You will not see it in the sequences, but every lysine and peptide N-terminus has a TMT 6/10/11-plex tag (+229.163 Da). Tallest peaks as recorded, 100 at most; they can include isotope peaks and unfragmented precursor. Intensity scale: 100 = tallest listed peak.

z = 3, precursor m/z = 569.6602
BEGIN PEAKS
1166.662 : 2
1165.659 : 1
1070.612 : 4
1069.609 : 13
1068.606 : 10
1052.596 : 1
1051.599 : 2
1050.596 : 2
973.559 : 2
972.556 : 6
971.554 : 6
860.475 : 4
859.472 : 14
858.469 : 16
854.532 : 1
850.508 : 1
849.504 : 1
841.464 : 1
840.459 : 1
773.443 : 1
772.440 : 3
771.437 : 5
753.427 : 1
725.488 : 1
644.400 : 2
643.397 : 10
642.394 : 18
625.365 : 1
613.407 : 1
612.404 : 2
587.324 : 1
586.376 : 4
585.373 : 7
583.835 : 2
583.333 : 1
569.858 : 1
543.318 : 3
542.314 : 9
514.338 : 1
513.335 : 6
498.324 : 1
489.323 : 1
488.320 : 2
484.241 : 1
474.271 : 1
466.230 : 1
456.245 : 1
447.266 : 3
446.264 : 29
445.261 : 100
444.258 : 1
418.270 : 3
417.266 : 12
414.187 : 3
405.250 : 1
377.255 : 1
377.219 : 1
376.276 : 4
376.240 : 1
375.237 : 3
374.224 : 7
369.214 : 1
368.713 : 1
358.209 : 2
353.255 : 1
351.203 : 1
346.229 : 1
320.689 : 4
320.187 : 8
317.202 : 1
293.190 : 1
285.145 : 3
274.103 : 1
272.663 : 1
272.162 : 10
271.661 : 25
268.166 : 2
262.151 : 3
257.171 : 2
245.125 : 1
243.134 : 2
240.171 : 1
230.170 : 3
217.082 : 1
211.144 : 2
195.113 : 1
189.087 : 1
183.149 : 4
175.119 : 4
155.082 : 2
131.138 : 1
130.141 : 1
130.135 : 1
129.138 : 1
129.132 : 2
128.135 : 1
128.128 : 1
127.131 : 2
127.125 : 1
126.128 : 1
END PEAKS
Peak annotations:
ion	m/z
y1	175.12
y2	262.15
y3	375.24
y4	488.32
y5	585.37
y5++	293.19
y6	642.39
y7	771.44
y8	858.47
y9	971.55
y10	1068.61
y11	1165.66
y11++	583.33
b1	317.20
b2	374.22
b3	445.26
b4	542.31
b7	849.50
y2-NH3	245.13
y3-NH3	358.21
y6-NH3	625.37
y7-H2O	753.43
y7-H2O++	377.22
y8-H2O	840.46
y10-H2O	1050.60
a2	346.23
a3	417.27
int(GP)	155.08
int(PL-CO)	183.15
int(SE-CO)	189.09
int(PP)	195.11
int(PL)	211.14
int(SE)	217.08
int(GPI)	268.17
int(SEG)	274.10
int(PPPL)	405.25
int(PLSEG)	484.24
tag ion	230.17
tag reporter	126.13
tag reporter	127.13
tag reporter	127.13
tag reporter	128.13
tag reporter	128.14
tag reporter	129.13
tag reporter	129.14
tag reporter	130.14
tag reporter	130.14
tag reporter	131.14
y3 13C	376.24
a3 13C	418.27
b3 13C	446.26
b3 13C2	447.27
y4 13C	489.32
b4 13C	543.32
y5 13C	586.38
y6 13C	643.40
y6 13C2	644.40
y7 13C	772.44
y7 13C2	773.44
y8-H2O 13C	841.46
b7 13C	850.51
y8 13C	859.47
y8 13C2	860.48
y9 13C	972.56
y9 13C2	973.56
y10-H2O 13C	1051.60
y10-H2O 13C2	1052.60
y10 13C	1069.61
y10 13C2	1070.61
Proposed sequence: SGAPPPLSEGPIISR [99%]
Modified residues: only the fixed ones | Elemental formula: C73[13C]4H128N19[15N]O23 | Theoretical neutral mass: 1705.9566 Da | Share of listed intensity explained: 79% | Bond coverage: 14 of 14 | Neutral mass: 1705.959 Da

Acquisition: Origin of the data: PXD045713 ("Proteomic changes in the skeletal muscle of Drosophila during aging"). Material from Drosophila melanogaster was analysed. Conditions of this sample: run type: fraction series; strain: w1118; material: thorax (skeletal muscle), male; mixed conditions: age 1 week and 8 weeks; fraction: 14. The proteins were cleaved with trypsin. The instrument in this experiment was Orbitrap Fusion; ions were fragmented by HCD.